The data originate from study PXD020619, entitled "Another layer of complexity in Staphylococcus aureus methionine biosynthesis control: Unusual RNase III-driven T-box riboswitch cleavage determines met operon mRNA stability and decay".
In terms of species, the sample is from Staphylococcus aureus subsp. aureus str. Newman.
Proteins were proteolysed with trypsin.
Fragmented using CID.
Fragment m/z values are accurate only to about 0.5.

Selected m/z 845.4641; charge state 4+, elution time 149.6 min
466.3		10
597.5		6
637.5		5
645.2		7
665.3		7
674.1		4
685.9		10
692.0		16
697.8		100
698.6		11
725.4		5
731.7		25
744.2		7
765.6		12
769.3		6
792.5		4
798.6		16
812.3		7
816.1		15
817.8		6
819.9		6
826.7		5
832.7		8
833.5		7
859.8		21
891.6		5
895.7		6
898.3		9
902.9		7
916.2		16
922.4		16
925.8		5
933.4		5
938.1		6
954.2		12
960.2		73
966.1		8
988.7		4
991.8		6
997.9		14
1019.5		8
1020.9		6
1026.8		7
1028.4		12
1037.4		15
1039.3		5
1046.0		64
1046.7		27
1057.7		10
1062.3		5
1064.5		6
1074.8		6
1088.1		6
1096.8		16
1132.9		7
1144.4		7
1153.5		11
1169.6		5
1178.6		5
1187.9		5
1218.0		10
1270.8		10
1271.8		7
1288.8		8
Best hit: GLLSIIDNTFLTPYLSTPLAEGADIVLHSATK(+8) - 90%
Modifications: a heavy SILAC label on K32
Molecular formula: C148[13C]6H248N34[15N]2O48
Monoisotopic mass: 3377.8214 Da
Precursor error: +1.8 ppm
Bond coverage: 10 of 31
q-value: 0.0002
Organism: Staphylococcus aureus
Precursor neutral mass: 3377.827 Da
Stretches of unproven order: G1-I5, D7-F10, P13-Y14, P18-A23, D24-K32
Interpreted peaks: 466.3 -> b5-H2O | 597.5 -> b6 | 697.8 -> y20³⁺ | 731.7 -> y21³⁺ | 765.6 -> y15²⁺ | 816.1 -> y16²⁺ | 859.8 -> y17²⁺ | 916.2 -> y18²⁺ | 960.2 -> y27-H2O³⁺ | 966.1 -> y27³⁺ | 991.8 -> y9 | 997.9 -> y19²⁺ or y28-H2O³⁺ | 1046.0 -> y20²⁺ | 1096.8 -> y21²⁺ | 1153.5 -> y22²⁺ | 1169.6 -> b11-H2O | 1270.8 -> b12-H2O | 1271.8 -> b12-H2O 13C | 1288.8 -> b12